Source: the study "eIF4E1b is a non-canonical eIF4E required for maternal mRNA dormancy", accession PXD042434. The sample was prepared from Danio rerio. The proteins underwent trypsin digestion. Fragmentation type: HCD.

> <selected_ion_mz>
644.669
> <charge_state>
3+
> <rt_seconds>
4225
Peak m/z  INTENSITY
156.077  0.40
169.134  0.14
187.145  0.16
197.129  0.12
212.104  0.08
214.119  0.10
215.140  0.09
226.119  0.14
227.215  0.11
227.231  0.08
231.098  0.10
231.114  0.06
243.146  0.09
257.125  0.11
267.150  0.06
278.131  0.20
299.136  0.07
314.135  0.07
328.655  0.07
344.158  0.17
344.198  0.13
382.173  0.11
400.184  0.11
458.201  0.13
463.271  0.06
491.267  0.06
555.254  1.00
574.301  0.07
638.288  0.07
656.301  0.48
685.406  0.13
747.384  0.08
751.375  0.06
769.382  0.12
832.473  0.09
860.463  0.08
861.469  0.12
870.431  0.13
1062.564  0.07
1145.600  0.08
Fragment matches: 156.077: y1 +H, 257.125: y2 +T, 344.158: y3 +S, 458.201: y4 +N, 555.254: y5 +P, 278.131: y5++, 656.301: y6 +T, 328.655: y6++, 769.382: y7 +L, 870.431: y8 +T, 214.119: b2 +VN, 685.406: b6, 832.473: b7 +F, 1062.564: b9 +TE, 638.288: y6-H2O, 751.375: y7-H2O, 1145.600: b10-H2O, 169.134: internal-PV-CO, 187.145: internal-TL-CO, 197.129: internal-PV, 212.104: internal-PN, 215.140: internal-TL, 231.098: internal-TE, 243.146: internal-NK, 299.136: internal-PNS, 344.198: internal-PVF, 400.184: internal-TPNS, 491.267: internal-PVFF
Call: VNKPVFFTETLTPNSTH
Conf.: very high
PTMs: none
Molecular formula: C88H134N22O27
Cleavages seen: 11 of 16
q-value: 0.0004
Specificity: one end was not made by the enzyme